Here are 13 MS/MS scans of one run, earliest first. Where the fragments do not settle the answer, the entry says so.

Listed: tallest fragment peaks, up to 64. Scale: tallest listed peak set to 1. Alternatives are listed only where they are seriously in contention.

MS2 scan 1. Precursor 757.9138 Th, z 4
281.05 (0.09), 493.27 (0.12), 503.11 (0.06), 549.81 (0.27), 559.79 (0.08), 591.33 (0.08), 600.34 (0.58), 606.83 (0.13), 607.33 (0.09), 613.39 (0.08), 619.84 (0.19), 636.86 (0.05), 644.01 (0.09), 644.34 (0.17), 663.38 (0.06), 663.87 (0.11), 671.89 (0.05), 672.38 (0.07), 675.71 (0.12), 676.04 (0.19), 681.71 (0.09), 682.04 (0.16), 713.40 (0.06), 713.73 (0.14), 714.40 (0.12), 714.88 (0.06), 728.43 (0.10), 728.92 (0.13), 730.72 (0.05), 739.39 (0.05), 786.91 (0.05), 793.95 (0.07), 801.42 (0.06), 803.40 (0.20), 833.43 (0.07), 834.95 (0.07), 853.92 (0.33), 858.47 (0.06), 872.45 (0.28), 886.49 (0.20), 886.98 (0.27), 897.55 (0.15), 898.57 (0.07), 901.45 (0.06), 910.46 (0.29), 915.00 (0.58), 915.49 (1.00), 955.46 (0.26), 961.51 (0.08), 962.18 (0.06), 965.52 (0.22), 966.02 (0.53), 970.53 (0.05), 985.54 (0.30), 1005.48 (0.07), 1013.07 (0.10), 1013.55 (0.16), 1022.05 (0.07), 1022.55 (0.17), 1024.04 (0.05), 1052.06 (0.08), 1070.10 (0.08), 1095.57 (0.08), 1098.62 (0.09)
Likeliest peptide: none found

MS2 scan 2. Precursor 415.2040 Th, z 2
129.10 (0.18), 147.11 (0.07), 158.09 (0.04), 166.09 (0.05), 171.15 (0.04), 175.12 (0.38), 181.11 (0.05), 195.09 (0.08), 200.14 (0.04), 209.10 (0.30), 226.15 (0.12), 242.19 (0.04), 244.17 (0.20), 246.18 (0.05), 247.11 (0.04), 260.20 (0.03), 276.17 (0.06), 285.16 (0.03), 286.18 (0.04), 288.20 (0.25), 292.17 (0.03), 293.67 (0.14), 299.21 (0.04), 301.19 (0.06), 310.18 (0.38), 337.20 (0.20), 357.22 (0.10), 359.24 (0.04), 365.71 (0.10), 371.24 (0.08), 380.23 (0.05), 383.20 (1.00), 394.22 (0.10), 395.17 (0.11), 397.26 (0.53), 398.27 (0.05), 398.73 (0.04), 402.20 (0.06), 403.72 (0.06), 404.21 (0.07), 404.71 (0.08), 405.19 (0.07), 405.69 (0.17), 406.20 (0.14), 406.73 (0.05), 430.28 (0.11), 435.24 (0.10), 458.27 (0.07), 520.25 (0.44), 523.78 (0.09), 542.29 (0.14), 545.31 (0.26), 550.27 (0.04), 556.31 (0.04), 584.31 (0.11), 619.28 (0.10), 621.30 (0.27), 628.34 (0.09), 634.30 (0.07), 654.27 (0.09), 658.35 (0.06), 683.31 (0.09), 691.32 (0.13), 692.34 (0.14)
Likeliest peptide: HAADLM(ox)R
Estimated confidence: fair
Annotation: y(1) 175.12, y(3) 435.24, y(4) 550.27, y(5) 621.30, y(6) 692.34, b(2) 209.10, b(4) 395.17, y(1)-NH3 158.09, y(6)-CH4SO 628.34, a(2) 181.11, precursor-CH4SO 2+ 383.20, precursor-H2O 2+ 406.20

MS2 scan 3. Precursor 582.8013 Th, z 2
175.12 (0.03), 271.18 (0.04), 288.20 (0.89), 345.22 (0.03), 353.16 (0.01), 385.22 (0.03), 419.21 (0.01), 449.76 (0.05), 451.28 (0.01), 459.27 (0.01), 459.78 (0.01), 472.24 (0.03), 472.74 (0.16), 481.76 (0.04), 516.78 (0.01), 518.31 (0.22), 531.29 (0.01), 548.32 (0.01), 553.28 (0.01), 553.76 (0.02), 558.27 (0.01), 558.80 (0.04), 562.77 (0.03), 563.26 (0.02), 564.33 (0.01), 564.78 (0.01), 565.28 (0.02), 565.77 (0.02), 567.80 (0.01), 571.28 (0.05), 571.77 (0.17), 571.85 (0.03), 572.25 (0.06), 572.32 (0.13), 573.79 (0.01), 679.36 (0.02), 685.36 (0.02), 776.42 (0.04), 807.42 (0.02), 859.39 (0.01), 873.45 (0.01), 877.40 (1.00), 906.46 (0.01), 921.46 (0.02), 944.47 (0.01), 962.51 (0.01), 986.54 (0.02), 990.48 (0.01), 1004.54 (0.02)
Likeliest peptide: SRSSLSSGDIR
Estimated confidence: tentative
Annotation: y(1) 175.12, y(2) 288.20, y(9) 921.46, b(5) 531.29, b(9) 877.40, b(10) 990.48, y(2)-NH3 271.18, y(3)-H2O 385.22, b(9)-H2O 859.39

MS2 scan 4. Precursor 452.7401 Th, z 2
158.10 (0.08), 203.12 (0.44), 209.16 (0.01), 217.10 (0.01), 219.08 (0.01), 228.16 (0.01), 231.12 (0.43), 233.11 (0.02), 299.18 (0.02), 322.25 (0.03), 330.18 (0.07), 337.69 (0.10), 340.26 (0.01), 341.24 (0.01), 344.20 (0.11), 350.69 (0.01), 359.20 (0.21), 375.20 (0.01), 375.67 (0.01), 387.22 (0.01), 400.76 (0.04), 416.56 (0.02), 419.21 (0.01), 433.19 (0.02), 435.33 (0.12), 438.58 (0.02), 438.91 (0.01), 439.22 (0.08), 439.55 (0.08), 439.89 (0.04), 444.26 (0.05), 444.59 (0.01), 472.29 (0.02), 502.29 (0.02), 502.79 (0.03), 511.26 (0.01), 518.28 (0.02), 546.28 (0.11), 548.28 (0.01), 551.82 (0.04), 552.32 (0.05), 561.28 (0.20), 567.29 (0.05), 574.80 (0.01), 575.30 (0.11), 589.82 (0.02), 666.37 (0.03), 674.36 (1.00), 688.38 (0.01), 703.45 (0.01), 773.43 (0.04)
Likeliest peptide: MVVCIPSR
Estimated confidence: fair
Annotation: y(3) 359.20, y(4) 472.29, y(5) 575.30, y(6) 674.36, y(6) 2+ 337.69, y(7) 773.43, y(7) 2+ 387.22, b(2) 231.12, b(3) 330.18, b(4) 433.19, b(5) 546.28, a(2) 203.12, a(5) 518.28, CI internal 217.10

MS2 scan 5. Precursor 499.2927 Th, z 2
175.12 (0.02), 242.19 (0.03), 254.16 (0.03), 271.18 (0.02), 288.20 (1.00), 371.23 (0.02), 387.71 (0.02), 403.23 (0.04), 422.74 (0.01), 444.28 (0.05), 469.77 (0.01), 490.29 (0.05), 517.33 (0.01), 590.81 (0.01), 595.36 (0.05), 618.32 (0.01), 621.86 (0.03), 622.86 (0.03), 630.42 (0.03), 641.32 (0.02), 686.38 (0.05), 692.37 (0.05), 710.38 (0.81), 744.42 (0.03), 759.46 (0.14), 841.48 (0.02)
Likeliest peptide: RPLLDDLR
Estimated confidence: good
Mods: none
Annotation: y(1) 175.12, y(2) 288.20, y(3) 403.23, y(6) 744.42, y(7) 841.48, b(2) 254.16, b(5) 595.36, b(6) 710.38, y(2)-NH3 271.18, b(6)-H2O 692.37, precursor-H2O 2+ 490.29

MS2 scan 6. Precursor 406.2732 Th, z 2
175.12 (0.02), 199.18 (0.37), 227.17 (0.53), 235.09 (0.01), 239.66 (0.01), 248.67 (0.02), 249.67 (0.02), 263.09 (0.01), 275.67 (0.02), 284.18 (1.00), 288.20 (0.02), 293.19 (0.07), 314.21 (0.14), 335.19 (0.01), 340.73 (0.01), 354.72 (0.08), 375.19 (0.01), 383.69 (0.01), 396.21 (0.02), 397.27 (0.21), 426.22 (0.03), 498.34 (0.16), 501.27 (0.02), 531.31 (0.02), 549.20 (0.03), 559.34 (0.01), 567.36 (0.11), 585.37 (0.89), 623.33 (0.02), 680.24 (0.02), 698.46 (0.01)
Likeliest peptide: no peptide assigned

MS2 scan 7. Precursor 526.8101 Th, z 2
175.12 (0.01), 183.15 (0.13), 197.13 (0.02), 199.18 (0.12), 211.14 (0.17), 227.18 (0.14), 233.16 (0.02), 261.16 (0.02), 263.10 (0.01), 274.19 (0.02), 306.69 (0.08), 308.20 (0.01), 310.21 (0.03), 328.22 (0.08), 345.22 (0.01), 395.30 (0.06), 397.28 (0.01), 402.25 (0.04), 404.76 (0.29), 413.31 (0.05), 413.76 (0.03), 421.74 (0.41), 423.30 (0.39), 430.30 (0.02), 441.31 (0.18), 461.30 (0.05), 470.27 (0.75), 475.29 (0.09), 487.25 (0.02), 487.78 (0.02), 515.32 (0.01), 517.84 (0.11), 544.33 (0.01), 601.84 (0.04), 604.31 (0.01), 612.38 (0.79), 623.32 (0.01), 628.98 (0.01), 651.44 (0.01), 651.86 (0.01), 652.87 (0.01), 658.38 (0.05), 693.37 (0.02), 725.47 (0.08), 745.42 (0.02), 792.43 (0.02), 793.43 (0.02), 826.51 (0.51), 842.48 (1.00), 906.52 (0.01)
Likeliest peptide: LPPWEAVIK
Estimated confidence: fair
Annotation: y(4) 430.30, y(6) 745.42, y(7) 842.48, y(7) 2+ 421.74, y(8) 2+ 470.27, b(2) 211.14, b(3) 308.20, b(5) 623.32, b(7) 793.43, b(8) 906.52, a(2) 183.15

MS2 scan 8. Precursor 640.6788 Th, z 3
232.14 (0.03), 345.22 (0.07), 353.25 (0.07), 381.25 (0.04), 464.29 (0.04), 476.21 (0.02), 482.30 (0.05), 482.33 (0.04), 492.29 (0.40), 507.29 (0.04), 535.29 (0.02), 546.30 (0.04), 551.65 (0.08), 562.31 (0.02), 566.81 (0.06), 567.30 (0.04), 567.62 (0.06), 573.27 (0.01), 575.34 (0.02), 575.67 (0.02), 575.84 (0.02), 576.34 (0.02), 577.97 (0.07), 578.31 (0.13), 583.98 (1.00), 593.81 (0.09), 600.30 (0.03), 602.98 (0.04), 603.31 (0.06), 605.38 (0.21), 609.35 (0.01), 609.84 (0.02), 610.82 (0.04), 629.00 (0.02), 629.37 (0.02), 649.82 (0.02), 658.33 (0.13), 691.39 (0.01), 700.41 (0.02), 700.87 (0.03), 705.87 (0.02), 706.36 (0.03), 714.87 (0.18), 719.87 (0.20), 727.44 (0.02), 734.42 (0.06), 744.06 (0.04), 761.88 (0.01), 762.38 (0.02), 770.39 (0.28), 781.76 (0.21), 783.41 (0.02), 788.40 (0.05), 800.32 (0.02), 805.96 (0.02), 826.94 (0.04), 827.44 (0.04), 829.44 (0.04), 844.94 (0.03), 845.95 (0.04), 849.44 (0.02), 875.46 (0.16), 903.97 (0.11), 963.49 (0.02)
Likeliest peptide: unassigned

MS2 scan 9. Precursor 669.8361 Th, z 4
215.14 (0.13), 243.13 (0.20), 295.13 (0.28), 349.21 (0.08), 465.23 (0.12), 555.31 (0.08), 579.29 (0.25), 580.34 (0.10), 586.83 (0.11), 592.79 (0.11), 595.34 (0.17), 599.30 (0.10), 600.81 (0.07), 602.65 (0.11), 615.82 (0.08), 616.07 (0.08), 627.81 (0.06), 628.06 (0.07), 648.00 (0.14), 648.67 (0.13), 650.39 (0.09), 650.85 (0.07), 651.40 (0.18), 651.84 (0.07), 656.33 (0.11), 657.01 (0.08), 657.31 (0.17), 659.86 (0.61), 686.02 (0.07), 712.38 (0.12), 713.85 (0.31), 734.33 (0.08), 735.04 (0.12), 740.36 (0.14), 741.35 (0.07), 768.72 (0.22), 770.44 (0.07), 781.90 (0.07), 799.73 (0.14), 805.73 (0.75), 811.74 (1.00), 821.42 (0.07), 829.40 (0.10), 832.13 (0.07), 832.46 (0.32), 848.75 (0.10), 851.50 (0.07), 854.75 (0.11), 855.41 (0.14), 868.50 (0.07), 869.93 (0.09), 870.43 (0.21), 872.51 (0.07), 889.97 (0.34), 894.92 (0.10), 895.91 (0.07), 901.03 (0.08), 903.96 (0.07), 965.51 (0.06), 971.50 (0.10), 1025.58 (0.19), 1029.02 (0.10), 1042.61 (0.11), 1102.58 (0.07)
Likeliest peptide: not identified

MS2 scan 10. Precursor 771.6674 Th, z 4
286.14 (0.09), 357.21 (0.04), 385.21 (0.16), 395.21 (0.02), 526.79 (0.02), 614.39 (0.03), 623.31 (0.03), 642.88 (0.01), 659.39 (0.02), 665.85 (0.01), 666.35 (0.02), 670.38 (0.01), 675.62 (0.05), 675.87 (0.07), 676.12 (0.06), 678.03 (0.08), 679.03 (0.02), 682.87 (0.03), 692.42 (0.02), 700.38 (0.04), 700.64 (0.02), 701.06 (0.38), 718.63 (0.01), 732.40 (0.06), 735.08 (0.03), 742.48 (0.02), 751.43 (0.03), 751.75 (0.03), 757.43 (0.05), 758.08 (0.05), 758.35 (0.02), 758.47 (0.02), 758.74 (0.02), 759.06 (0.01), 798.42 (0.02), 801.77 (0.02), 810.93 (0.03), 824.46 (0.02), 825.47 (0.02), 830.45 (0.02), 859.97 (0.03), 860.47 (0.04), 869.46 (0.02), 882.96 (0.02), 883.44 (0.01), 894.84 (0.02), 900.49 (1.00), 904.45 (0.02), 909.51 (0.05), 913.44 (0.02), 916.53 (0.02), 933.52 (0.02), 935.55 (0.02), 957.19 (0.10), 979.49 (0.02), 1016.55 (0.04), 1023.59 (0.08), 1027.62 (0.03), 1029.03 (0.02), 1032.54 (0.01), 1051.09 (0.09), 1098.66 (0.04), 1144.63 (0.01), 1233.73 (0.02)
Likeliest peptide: DVAVPLSDRVPGLDSVVFFPGVGSVGDKVR
Estimated confidence: good
Mods: none
Annotation: y(9) 916.53, y(13) 2+ 682.87, y(14) 2+ 732.40, y(16) 2+ 825.47, y(17) 2+ 882.96, y(20) 2+ 1016.55, y(20) 3+ 678.03, y(24) 3+ 830.45, y(26) 3+ 900.49, y(27) 3+ 933.52, y(27) 4+ 700.38, y(28) 3+ 957.19, b(3) 286.14, b(4) 385.21, b(10) 2+ 526.79, b(16) 2+ 810.93, b(17) 2+ 860.47, a(4) 357.21, y(27) 4+ 13C 700.64

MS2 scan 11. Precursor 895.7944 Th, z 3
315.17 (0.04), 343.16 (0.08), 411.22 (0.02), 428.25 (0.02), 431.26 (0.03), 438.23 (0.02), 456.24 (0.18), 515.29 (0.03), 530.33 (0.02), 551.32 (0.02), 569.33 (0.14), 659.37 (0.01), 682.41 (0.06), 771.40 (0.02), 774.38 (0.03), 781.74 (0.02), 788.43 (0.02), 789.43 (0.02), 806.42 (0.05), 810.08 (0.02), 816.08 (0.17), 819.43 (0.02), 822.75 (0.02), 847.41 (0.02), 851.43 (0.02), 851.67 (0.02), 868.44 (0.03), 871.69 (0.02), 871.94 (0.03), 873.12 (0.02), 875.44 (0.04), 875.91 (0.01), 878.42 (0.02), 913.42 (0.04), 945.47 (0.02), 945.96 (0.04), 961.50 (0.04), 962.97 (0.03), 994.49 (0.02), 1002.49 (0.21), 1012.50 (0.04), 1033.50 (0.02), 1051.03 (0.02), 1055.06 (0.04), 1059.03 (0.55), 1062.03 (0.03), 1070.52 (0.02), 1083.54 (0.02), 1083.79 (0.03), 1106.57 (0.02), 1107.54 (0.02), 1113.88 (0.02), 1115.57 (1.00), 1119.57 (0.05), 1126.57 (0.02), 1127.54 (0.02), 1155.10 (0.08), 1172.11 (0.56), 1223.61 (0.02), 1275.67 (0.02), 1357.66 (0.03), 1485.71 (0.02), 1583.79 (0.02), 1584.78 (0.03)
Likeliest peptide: DGGLIIINDDIELLTEEEKEDLAK
Estimated confidence: good
Mods: none
Annotation: y(16) 2+ 945.47, y(17) 2+ 1002.49, y(18) 2+ 1059.03, y(19) 2+ 1115.57, y(20) 2+ 1172.11, b(4) 343.16, b(5) 456.24, b(6) 569.33, b(7) 682.41, y(4)-H2O 428.25, y(19)-H2O 2+ 1106.57, b(5)-H2O 438.23, b(6)-H2O 551.32, a(4) 315.17

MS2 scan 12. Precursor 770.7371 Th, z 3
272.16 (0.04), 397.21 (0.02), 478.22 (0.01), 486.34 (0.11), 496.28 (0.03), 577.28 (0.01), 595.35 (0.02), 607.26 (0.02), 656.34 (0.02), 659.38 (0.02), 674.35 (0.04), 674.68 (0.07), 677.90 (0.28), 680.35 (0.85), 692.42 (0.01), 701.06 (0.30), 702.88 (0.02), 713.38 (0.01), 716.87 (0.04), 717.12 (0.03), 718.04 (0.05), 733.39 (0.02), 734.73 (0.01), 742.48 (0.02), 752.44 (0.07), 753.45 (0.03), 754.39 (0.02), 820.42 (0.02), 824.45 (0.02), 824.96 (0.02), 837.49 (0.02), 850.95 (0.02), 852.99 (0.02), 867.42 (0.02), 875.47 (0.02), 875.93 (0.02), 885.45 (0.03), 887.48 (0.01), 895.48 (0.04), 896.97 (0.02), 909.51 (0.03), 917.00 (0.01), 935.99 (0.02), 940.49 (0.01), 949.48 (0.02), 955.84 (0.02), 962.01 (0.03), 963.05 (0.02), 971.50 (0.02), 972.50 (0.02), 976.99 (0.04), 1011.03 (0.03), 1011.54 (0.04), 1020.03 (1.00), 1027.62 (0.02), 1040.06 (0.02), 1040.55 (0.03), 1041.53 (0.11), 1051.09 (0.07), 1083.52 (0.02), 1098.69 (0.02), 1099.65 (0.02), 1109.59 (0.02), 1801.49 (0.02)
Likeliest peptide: TGIPATPEIAHLLEFIESSER
Estimated confidence: good
Mods: none
Annotation: y(4) 478.22, y(5) 607.26, y(7) 867.42, y(11) 2+ 680.35, y(15) 2+ 885.45, y(16) 2+ 935.99, y(17) 2+ 971.50, y(18) 2+ 1020.03, b(3) 272.16, b(17) 2+ 917.00, y(18)-H2O 2+ 1011.03, b(14)-H2O 2+ 713.38, y(18)-H2O 2+ 13C 1011.54

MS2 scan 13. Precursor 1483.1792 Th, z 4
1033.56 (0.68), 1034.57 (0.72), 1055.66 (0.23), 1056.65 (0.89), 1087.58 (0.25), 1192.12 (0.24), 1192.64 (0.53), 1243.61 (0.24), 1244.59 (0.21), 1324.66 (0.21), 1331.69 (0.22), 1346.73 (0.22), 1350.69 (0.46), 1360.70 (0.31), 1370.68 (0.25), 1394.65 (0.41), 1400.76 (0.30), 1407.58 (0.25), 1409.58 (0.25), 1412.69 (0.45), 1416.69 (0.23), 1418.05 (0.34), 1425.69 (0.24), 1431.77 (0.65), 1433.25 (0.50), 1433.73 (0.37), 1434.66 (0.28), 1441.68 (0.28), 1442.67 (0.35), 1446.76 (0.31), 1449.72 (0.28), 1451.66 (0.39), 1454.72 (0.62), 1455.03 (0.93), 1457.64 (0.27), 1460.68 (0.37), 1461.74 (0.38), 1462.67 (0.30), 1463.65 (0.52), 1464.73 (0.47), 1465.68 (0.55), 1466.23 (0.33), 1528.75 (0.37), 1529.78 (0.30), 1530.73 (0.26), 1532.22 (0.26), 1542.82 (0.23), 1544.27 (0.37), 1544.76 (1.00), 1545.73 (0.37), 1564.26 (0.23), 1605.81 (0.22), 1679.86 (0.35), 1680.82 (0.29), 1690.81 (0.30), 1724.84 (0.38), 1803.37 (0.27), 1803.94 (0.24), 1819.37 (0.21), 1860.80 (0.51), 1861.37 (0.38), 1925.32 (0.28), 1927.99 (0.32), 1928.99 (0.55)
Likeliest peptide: unknown

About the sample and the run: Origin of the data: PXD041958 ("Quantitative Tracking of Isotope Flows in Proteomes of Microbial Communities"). The study develops a proteomic stable isotope probing method that identifies and quantifies 15N incorporation into thousands of proteins from microbial community samples. It was validated with acid mine drainage biofilm standards of known 15N enrichment and then used to follow 15N flow from established into regrowing biofilms over time. These runs are repeat injections of one dynamic SIP sample at the first time point. Chemoautotrophic acid mine drainage biofilms grown in laboratory bioreactors with (15NH4)2SO4 as nitrogen source; whole-cell protein extract digested and analysed by LC-MS/MS on an LTQ Orbitrap Velos with Orbitrap MS2. The sample: organism: acid mine drainage microbial community; material: biofilm; time: time point 0; setting: laboratory bioreactor, 40 °C, aerobic. Digestion: trypsin. The measurements used LTQ Orbitrap Velos as the mass spectrometer and CID for fragmentation.